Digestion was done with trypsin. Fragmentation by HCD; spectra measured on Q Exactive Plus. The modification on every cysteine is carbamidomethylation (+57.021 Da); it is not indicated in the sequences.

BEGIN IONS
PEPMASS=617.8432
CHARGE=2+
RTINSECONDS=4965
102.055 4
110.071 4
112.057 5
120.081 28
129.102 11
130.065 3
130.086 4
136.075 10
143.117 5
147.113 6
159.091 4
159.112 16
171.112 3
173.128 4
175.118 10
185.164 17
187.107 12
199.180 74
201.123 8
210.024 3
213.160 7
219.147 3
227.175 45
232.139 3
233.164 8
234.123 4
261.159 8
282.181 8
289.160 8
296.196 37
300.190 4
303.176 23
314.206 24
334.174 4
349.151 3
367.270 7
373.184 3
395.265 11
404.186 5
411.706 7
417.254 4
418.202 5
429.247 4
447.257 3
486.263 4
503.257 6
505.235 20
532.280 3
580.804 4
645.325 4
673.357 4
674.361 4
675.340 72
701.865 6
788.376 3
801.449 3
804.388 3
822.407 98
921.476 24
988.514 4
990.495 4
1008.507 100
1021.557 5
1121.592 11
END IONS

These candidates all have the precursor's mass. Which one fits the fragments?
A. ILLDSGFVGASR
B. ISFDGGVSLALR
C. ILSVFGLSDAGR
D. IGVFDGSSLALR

ILSVFGLSDAGR, choice C. Ion matches (b and y): 4 for A, 3 for B, 13 for C and 5 for D.

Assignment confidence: high
Peak identities: 175.118 is y1, 232.139 is y2, 303.176 is y3, 418.202 is y4, 505.235 is y5, 675.340 is y7, 822.407 is y8, 411.706 is y8++, 921.476 is y9, 1008.507 is y10, 1121.592 is y11, 227.175 is b2, 314.206 is b3, 990.495 is y10-H2O, 296.196 is b3-H2O, 395.265 is b4-H2O, 199.180 is a2, 143.117 is GL-CO internal, 159.112 is SV-CO internal, 171.112 is GL internal, 173.128 is LS-CO internal, 187.107 is SV internal, 201.123 is LS internal, 282.181 is LSV-H2O internal, 300.190 is LSV internal, 334.174 is SVF internal, 447.257 is LSVF internal, 120.081 is imm. F